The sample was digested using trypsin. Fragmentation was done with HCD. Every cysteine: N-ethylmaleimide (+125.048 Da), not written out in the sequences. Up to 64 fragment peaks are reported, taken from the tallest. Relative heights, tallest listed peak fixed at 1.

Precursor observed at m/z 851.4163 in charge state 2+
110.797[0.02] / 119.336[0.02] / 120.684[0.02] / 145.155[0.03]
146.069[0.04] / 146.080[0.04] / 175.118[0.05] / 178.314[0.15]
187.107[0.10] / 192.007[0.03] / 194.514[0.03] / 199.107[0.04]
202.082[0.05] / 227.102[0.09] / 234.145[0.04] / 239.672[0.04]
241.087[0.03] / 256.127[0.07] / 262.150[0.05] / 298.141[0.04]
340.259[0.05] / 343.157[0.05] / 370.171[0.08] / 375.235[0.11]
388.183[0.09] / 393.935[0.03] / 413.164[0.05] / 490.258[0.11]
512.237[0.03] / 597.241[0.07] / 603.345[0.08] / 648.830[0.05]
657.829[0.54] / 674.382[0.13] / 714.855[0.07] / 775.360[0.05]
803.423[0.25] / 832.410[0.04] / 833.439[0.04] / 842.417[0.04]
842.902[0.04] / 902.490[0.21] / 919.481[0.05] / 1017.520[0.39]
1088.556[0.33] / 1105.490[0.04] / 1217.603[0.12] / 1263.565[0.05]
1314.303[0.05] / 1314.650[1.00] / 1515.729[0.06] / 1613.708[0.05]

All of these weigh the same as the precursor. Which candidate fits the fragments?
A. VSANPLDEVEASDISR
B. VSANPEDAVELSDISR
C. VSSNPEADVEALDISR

VSSNPEADVEALDISR (C).

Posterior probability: 99%
Annotated peaks:
y1+	175.118
b2+	187.107
int(PE-CO)	199.107
int(SN)	202.082
int(PE)	227.102
b3-H2O+	256.127
y2+	262.150
int(PEA)	298.141
b4-H2O+	370.171
y3+	375.235
b4+	388.183
int(PEAD)	413.164
y4+	490.258
int(PEADV)	512.237
y5+	603.345
y12-H2O++	648.830
y12++	657.829
y6+	674.382
y13++	714.855
y7+	803.423
precursor-H2O++	842.417
precursor-NH3++	842.902
y8+	902.490
y9+	1017.520
y10+	1088.556
y11+	1217.603
y12+	1314.650
y14+	1515.729